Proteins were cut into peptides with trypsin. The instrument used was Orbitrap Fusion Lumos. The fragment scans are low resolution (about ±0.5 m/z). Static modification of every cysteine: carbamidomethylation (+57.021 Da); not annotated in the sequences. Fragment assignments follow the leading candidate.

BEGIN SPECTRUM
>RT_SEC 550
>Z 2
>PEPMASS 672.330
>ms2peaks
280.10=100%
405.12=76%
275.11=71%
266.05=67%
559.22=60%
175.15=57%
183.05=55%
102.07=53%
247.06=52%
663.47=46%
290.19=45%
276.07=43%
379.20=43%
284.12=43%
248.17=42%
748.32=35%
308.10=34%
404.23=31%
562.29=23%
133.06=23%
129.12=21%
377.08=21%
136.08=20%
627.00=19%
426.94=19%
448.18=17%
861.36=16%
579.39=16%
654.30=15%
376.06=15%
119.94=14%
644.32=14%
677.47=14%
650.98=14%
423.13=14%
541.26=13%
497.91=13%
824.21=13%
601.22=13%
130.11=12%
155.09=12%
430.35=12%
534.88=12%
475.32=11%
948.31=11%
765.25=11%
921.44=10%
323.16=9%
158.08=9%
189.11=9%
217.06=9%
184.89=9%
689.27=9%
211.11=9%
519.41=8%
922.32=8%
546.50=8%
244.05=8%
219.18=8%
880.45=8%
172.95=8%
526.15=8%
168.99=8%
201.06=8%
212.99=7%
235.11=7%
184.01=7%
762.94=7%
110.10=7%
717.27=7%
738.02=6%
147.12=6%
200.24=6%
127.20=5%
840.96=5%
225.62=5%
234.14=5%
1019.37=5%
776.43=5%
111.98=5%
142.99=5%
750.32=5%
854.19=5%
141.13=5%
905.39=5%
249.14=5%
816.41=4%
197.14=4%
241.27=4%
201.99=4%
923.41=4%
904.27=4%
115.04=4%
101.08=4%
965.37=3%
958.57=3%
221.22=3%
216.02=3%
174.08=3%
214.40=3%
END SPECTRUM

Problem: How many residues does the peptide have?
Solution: It has 11 residues.

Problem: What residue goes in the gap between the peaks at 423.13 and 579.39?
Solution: The gap comes to 156.26. The residue that fits is arginine (R), residue mass 156.10.

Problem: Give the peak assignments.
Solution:
- 175.15: y1
- 423.13: y3
- 579.39: y4
- 308.10: b2
- 379.20: b3
- 921.44: b8
- 158.08: y1-NH3
- 290.19: b2-H2O
- 448.18: b4-H2O
- 904.27: b8-NH3
- 133.06: a1
- 280.10: a2
- 765.25: b7 or y6
- 663.47: p-H2O++
- 119.94: imm. F

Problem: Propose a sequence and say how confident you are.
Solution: CFASLADRFTR, 0.99

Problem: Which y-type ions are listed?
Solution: y1, y3 and y4.

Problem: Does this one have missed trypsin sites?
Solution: After R8; 1 in total.

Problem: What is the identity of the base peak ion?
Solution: For m/z 280.10, the assignment is a2: the first 2 residues (CF), charge 1+, minus CO.